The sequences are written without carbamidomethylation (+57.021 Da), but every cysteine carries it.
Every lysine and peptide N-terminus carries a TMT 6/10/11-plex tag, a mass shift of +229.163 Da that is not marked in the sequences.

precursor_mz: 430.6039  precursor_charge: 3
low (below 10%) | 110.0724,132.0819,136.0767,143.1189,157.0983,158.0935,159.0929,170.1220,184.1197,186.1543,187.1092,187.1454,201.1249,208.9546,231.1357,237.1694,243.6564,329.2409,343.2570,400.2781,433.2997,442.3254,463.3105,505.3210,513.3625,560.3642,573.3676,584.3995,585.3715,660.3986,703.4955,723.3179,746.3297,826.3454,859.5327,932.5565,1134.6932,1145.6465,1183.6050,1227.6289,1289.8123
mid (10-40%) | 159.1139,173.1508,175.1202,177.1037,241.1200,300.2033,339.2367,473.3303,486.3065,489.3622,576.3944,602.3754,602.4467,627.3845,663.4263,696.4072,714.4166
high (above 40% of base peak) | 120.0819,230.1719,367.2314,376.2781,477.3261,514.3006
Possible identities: {"HFLSVTK": 0.99}
Elemental formula: C55[13C]8H102N12[15N]2O14; Error: -0.8 ppm; Termini: one end was not made by the enzyme; Order taken from the database: none
Labelled peaks: 110.0724 (imm H) | 120.0819 (imm F) | 159.1139 (internal SV-CO) | 184.1197 (b1 2+) | 187.1092 (internal SV) | 201.1249 (internal LS) | 230.1719 (whole tag) | 339.2367 (a1) | 367.2314 (b1) | 376.2781 (y1) | 477.3261 (y2) | 486.3065 (a2) | 514.3006 (b2) | 576.3944 (y3) | 627.3845 (b3) | 663.4263 (y4) | 696.4072 (b4-H2O) | 714.4166 (b4) | 1289.8123 (precursor)

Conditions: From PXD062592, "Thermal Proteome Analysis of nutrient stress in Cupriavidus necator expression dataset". Species sampled: Cupriavidus necator H16. Recorded for this sample: strain: H16; material: cells. Enzymatic digestion was performed using trypsin. Instrument: Q Exactive. Fragment m/z values are singly charged equivalents where a charge could be assigned, and as recorded otherwise.